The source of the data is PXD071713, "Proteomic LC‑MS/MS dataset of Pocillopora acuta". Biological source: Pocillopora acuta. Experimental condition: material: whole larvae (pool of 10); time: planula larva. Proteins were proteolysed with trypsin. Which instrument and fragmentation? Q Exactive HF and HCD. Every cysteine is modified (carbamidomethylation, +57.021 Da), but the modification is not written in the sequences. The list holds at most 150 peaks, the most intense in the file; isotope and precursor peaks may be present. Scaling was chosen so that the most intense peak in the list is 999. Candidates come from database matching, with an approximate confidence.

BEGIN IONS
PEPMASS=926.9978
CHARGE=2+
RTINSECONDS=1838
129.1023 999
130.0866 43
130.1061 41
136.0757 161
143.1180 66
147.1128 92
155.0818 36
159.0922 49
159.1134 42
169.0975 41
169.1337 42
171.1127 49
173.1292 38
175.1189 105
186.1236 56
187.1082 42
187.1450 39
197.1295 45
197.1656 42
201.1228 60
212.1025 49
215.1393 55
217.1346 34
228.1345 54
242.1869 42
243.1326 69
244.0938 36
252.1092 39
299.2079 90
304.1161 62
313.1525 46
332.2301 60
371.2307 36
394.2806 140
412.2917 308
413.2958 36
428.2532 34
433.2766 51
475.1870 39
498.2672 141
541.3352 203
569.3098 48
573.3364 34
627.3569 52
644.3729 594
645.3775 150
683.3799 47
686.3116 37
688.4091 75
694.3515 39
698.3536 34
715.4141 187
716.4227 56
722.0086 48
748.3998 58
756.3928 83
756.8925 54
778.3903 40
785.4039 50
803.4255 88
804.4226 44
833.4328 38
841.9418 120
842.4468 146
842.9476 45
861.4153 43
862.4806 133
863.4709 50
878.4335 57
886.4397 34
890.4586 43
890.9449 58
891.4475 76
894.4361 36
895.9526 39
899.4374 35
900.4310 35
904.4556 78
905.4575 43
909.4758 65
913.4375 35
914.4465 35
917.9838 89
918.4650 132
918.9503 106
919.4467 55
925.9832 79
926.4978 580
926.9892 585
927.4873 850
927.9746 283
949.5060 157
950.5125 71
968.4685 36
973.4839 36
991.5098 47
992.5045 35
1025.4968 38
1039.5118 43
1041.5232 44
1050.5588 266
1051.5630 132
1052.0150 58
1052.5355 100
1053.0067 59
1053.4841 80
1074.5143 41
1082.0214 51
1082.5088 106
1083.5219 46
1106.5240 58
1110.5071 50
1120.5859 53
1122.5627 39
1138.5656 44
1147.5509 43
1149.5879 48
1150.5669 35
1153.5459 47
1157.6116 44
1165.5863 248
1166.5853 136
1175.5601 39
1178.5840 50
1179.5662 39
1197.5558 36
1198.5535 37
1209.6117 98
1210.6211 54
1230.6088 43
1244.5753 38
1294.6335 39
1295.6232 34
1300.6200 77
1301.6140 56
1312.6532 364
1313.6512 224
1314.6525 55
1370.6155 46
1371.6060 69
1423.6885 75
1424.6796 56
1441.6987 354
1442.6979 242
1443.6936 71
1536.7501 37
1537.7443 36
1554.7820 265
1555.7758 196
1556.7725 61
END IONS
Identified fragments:
y1: 147.1128
y3: 332.2301
y4: 433.2766
y6: 644.3729
y7: 715.4141
y8: 862.4806
y9: 949.5060
y10: 1050.5588
y11: 1165.5863
y12: 1312.6532
y13: 1441.6987
y14: 1554.7820
y15^2+: 841.9418
b2: 171.1127
b3: 299.2079
b4: 412.2917
b5: 541.3352
b6: 688.4091
b7: 803.4255
b9: 991.5098
b11: 1209.6117
y1-H2O: 129.1023
y1-NH3: 130.0866
y12-H2O: 1294.6335
y13-H2O: 1423.6885
y15-NH3^2+: 833.4328
b4-H2O: 394.2806
a2: 143.1180
precursor-H2O^2+: 917.9838
precursor^2+: 926.9892
internal-AP: 169.0975
internal-GK: 186.1236
internal-PN: 212.1025
internal-LE-CO: 215.1393
internal-LK: 242.1869
internal-LE: 243.1326
internal-DTS: 304.1161
internal-PNT: 313.1525
internal-KLE: 371.2307
internal-PNTGK: 498.2672
y1-H2O 13C: 130.1061
b4 13C: 413.2958
y6 13C: 645.3775
y7 13C: 716.4227
b7 13C: 804.4226
y15^2+ 13C: 842.4468
y15^2+ 13C2: 842.9476
precursor^2+ 13C: 927.4873
y9 13C: 950.5125
b9 13C: 992.5045
y10 13C: 1051.5630
y11 13C: 1166.5853
b11 13C: 1210.6211
y12 13C: 1313.6512
y12 13C2: 1314.6525
y13-H2O 13C: 1424.6796
y13 13C: 1442.6979
y13 13C2: 1443.6936
y14 13C: 1555.7758
y14 13C2: 1556.7725
Suggested sequence: GLKLEFDTSFAPNTGKK [99%]
Modified residues: none
Calculated monoisotopic mass: 1851.9731 Da
Mass error: +4.3 ppm
Share of listed intensity explained: 63%
Cleavages seen: 13 of 16
Observed mass: 1851.981 Da